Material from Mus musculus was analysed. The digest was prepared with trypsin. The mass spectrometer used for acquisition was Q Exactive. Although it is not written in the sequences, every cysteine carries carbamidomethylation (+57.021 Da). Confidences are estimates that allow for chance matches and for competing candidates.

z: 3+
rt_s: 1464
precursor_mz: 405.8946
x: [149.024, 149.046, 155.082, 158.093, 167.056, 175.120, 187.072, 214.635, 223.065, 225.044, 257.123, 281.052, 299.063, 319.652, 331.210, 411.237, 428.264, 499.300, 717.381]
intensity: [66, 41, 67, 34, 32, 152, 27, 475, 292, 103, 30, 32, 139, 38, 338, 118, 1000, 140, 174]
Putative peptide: TKLTSGEAPGVR
Estimated confidence: 0.90
Lower-ranked matches: none
PTMs: none | Theoretical neutral mass: 1214.6619 Da | Precursor mass error: +0.1 ppm | Bonds covered: 4 of 11 | From protein: Titin (Ttn, A2ASS6) | Residues: 32314-32325 | Residues whose order the peaks leave open: T1-E7, G10-V11
What each peak is:
y1	175.120
y3	331.210
y4	428.264
y4^2+	214.635
y5	499.300
b7	717.381
y1-NH3	158.093
y4-NH3	411.237
int(PG)	155.082
int(GE)	187.072